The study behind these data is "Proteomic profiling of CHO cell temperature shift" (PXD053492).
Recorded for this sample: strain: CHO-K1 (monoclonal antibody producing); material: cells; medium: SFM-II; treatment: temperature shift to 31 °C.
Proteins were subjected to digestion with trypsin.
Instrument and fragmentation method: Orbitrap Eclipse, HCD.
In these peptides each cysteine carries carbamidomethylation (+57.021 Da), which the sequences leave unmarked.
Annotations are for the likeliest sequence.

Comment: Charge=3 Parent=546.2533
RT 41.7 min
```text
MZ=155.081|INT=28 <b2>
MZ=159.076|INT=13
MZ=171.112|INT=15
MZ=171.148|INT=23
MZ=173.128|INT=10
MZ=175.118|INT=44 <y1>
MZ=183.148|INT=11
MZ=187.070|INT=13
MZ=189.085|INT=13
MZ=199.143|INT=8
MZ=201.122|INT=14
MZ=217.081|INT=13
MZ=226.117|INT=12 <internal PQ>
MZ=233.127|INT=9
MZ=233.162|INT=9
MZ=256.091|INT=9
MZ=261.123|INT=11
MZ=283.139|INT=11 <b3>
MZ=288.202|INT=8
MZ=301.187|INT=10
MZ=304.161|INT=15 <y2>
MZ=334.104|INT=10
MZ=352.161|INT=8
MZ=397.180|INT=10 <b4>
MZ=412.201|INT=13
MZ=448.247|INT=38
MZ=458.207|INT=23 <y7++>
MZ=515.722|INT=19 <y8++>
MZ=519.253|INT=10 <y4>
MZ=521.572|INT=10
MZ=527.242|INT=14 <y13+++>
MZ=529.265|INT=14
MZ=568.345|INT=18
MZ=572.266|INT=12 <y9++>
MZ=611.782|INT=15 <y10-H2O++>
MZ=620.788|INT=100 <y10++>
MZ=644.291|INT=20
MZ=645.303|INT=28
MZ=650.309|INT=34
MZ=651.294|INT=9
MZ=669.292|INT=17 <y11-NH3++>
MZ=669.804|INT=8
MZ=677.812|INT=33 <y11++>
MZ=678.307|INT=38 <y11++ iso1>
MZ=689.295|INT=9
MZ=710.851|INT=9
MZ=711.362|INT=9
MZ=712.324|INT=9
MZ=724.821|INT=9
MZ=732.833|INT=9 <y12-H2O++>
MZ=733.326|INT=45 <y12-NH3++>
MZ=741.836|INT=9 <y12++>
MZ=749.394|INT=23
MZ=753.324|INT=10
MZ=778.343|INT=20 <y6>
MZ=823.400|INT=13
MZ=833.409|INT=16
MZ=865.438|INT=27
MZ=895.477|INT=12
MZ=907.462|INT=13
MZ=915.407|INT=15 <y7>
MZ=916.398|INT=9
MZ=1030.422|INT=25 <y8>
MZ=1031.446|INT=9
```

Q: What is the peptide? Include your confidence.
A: GPQNPLDHQMNTER
Probability: 0.99